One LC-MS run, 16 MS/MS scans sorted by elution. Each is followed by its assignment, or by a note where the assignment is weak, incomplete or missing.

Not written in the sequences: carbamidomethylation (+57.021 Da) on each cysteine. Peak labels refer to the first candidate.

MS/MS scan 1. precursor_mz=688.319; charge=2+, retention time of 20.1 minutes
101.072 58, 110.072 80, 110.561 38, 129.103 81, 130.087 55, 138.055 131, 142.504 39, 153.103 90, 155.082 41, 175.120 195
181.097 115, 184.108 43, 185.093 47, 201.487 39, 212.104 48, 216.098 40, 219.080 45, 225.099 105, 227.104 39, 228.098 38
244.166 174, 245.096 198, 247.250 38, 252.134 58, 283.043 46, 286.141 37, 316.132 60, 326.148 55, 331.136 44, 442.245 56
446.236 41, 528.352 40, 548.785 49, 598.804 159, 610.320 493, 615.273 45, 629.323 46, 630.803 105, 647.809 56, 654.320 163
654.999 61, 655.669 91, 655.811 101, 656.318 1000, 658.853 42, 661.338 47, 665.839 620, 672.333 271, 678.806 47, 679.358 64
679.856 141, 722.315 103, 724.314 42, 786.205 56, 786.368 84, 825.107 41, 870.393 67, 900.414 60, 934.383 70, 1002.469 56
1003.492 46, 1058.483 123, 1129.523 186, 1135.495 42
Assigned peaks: 175.120 is y1 | 722.315 is y6 | 934.383 is y8 | 630.803 is y11++ | 286.141 is b3 | 442.245 is b4 | 654.320 is b6 | 870.393 is y8-CH4SO | 598.804 is y11-CH4SO++ | 656.318 is precursor-CH4SO++
Candidates, best first:
- DAVRPDSPM[+15.9949]TDR	0.90

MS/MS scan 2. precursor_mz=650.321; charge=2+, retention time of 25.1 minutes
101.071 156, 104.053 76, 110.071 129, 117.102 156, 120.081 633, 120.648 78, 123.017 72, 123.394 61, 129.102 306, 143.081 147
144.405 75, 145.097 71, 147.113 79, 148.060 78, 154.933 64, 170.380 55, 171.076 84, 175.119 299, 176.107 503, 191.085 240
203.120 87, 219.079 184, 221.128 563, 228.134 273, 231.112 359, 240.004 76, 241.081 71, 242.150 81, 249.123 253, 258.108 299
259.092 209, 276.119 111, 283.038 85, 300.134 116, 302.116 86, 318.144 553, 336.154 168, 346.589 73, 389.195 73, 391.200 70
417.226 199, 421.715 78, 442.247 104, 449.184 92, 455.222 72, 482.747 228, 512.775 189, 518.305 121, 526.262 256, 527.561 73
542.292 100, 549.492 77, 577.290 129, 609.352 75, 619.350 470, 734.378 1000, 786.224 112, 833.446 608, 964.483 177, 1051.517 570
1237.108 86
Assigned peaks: 175.119 is y1 | 518.305 is y4 | 619.350 is y5 | 734.378 is y6 | 833.446 is y7 | 417.226 is y7++ | 964.483 is y8 | 482.747 is y8++ | 1051.517 is y9 | 526.262 is y9++ | 249.123 is b2 | 336.154 is b3 | 231.112 is b2-H2O | 318.144 is b3-H2O | 449.184 is b4-H2O | 221.128 is a2 | 191.085 is int. SM-CO | 219.079 is int. SM | 104.053 is Imm-M | 120.081 is Imm-F
Candidates, best first:
- FTSMVDTTNKR	0.99

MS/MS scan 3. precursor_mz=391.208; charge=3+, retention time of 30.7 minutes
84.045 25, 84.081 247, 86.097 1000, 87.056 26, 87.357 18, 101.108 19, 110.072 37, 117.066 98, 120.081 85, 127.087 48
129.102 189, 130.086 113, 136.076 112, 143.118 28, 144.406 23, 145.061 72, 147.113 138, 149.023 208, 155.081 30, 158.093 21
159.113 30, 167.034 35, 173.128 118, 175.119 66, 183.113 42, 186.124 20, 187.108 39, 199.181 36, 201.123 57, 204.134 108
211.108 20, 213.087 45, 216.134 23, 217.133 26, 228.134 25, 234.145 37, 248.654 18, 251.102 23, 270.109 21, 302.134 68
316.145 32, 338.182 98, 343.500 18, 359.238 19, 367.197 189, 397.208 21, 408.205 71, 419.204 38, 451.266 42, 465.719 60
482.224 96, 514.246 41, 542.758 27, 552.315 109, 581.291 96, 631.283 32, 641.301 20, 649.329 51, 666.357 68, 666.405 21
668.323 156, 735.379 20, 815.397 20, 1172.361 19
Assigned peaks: 175.119 is y1 | 338.182 is y2 | 451.266 is y3 | 129.102 is b2++ | 158.093 is y1-NH3 | 101.108 is a1 | 84.081 is Imm-K-NH3 | 86.097 is Imm-L/I | 120.081 is Imm-F | 136.076 is Imm-Y
Candidates, best first:
- KKDFSDLYR	0.45
- anything else	0.55

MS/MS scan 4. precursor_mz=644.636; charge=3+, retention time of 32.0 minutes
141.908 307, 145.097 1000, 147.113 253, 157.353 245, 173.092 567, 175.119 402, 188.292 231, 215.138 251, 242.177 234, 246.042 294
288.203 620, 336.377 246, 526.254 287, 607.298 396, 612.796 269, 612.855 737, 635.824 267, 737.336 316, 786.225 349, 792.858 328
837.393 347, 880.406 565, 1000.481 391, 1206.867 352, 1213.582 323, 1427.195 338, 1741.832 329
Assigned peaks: 147.113 is y1 | 526.254 is y4 | 1000.481 is y8 | 1213.582 is y11 | 607.298 is y11++ | 737.336 is y13++ | 880.406 is y16++ | 173.092 is b2 | 792.858 is y14-NH3++ | 145.097 is a2
Candidates, best first:
- TASAQMEGGVHSLHSYEK	0.90

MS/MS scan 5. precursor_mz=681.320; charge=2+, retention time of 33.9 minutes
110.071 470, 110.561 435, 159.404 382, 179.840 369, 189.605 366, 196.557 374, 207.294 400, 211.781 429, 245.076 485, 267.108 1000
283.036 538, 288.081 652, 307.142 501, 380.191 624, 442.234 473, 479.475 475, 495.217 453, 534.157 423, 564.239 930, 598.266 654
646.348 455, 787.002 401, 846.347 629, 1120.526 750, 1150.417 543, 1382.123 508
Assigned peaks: no assignments
Candidates, best first: no peptide assigned

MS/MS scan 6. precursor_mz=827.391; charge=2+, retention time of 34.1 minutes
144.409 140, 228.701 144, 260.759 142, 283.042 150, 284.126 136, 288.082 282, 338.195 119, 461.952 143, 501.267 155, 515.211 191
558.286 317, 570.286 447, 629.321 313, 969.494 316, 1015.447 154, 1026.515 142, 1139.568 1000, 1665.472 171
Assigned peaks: no assignments
Candidates, best first: none found

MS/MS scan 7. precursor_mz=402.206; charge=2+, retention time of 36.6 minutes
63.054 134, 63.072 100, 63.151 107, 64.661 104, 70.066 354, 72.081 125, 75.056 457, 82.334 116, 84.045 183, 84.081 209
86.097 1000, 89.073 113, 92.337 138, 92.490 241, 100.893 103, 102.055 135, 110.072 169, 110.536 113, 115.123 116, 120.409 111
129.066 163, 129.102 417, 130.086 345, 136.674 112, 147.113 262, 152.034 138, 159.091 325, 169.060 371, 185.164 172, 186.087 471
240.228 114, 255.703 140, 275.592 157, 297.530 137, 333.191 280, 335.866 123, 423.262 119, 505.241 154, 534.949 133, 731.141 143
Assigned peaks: 147.113 is y1 | 333.191 is y2 | 505.241 is y4 | 186.087 is b2 | 129.102 is y1-H2O | 130.086 is y1-NH3 | 169.060 is b2-NH3 | 84.045 is Imm-Q-NH3 | 84.081 is Imm-K-NH3 | 86.097 is Imm-L/I | 159.091 is Imm-W
Candidates, best first:
- GQIGDWK	0.60
- anything else	0.40

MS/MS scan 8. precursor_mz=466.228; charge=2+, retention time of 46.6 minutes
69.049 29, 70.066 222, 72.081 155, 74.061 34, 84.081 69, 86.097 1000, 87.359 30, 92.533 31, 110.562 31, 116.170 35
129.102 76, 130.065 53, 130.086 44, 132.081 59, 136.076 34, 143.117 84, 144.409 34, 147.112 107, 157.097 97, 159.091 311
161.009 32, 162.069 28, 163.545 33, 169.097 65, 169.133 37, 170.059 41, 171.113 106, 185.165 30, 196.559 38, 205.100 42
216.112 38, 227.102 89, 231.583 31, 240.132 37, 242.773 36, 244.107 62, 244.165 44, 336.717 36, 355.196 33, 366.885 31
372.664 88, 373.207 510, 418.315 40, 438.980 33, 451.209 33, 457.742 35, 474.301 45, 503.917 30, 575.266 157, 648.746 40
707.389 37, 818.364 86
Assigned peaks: 147.112 is y1 | 373.207 is y3 | 575.266 is y5 | 818.364 is y7 | 171.113 is b2 | 129.102 is y1-H2O | 130.086 is y1-NH3 | 355.196 is y3-H2O | 372.664 is y6-NH3++ | 143.117 is a2 | 216.112 is int. GW-CO | 227.102 is int. PE | 244.107 is int. GW | 70.066 is Imm-P | 84.081 is Imm-K-NH3 | 86.097 is Imm-L/I | 159.091 is Imm-W
Candidates, best first:
- LGWSDPEK	0.65
- anything else	0.35

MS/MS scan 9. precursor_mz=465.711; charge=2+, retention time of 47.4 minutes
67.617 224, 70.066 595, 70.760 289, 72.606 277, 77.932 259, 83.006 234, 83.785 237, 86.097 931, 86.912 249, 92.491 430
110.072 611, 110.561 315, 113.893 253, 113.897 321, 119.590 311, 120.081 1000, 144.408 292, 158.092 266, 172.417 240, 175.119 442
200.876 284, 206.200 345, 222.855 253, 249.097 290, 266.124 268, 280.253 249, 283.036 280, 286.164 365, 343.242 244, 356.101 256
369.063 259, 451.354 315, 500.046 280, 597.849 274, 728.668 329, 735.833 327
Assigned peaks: no assignments
Candidates, best first: not identified

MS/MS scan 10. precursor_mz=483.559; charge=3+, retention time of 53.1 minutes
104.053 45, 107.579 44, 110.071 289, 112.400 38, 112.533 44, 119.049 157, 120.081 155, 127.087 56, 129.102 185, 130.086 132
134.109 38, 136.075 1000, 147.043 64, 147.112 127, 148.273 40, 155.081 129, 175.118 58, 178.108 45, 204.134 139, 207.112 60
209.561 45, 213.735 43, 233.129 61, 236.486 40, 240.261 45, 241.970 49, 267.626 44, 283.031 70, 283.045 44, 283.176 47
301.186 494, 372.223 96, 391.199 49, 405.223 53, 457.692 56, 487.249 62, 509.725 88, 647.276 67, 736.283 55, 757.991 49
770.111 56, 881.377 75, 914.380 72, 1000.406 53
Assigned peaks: 147.112 is y1 | 204.134 is y2 | 301.186 is y3 | 372.223 is y4 | 487.249 is y5 | 647.276 is y6 | 881.377 is y8 | 509.725 is y9++ | 129.102 is y1-H2O | 130.086 is y1-NH3 | 283.176 is y3-H2O | 233.129 is a2 | 127.087 is int. PG-CO | 155.081 is int. PG | 405.223 is int. PGLH | 110.071 is Imm-H | 120.081 is Imm-F | 136.075 is Imm-Y
Candidates, best first:
- YPGLHSFCDAPGK	0.99

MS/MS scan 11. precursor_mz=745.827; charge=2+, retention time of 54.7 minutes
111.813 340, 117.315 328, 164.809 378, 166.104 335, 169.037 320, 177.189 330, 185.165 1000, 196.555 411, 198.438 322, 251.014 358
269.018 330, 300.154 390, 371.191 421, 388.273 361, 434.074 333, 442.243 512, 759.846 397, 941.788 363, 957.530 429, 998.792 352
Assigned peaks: no assignments
Candidates, best first: none found

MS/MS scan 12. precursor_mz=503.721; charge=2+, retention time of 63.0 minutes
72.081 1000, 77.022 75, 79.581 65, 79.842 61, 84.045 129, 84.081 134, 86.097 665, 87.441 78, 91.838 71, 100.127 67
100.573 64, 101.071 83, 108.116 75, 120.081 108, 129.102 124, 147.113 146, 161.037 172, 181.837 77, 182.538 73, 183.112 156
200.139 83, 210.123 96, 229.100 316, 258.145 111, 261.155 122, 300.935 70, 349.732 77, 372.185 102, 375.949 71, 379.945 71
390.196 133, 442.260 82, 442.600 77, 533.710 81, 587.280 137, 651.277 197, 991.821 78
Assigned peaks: no assignments
Candidates, best first: no confident match

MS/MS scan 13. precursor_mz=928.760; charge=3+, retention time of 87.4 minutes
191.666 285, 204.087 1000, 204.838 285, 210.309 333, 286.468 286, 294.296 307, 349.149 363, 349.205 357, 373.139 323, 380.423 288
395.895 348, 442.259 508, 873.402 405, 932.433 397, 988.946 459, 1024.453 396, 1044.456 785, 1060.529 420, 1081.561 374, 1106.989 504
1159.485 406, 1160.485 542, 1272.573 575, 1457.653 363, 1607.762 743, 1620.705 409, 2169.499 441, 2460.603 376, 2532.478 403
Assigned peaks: no assignments
Candidates, best first: not identified

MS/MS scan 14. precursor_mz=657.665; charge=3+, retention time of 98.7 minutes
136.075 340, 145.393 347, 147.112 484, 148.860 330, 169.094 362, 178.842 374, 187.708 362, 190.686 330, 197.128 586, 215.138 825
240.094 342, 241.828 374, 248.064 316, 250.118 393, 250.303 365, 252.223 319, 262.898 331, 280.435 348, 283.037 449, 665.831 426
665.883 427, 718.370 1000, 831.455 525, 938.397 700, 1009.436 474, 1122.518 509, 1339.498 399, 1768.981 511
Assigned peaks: no assignments
Candidates, best first: no peptide assigned

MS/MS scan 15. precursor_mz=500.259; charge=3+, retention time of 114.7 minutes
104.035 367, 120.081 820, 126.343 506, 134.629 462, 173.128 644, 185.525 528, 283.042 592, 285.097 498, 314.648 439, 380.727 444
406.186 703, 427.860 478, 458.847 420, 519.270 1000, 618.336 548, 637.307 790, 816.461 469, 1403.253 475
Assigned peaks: 406.186 is y3 | 519.270 is y4 | 618.336 is y5 | 637.307 is b5 | 120.081 is Imm-F
Candidates, best first:
- ERFGFPFVICAR	0.90

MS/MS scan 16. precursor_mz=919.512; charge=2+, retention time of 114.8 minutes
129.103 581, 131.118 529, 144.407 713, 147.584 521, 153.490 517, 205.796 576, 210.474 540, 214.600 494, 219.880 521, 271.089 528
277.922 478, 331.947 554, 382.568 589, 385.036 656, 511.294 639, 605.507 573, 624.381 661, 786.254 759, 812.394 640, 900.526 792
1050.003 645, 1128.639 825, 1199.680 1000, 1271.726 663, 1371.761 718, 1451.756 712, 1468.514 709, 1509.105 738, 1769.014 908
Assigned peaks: 511.294 is y4 | 624.381 is y5 | 900.526 is y7 | 1128.639 is y9 | 1199.680 is y10 | 1371.761 is y12 | 129.103 is y1-H2O
Candidates, best first:
- LQGPATAAEVYLILNHK	0.90

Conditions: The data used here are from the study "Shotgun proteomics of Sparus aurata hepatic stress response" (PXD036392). Sample: Sparus aurata. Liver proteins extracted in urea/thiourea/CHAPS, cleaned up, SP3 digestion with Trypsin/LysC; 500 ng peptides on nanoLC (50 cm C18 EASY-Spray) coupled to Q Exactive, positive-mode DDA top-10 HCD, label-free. Sample details: material: liver; trial: net handling; time: 45 days. The digestion used trypsin. The data come from Q Exactive.